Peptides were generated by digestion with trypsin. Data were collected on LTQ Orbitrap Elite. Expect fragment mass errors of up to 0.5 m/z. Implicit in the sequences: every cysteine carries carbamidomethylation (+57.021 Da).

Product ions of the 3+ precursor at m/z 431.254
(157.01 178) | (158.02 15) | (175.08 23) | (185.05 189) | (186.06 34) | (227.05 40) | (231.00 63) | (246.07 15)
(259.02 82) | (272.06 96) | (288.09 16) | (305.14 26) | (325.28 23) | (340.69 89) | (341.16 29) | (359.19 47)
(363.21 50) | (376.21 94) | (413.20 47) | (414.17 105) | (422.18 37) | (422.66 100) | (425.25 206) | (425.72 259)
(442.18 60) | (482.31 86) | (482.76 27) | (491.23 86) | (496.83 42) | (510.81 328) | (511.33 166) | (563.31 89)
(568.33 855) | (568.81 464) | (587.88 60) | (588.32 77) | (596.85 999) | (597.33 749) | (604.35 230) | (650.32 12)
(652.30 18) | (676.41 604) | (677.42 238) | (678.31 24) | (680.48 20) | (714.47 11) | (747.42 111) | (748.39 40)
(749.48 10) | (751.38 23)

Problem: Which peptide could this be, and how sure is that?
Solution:
1. VGDGLVAAHIIAR 99%

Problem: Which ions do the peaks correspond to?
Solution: b2 (157.01); y1 (175.08); b3 (272.06); y6++ (340.69); y3 (359.19); y7++ (376.21); a5 (414.17); b5 (442.18); y9++ (482.31); y10++ (510.81); y11++ (568.33); y12-H2O++ (587.88); y12++ (596.85); y6 (680.48); y7 (751.38)

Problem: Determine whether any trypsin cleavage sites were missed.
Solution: None present.

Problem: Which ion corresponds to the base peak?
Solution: m/z 596.85: y12++, the last 12 residues (GDGLVAAHIIAR), charge 2+.

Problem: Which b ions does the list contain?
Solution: b2, b3 and b5.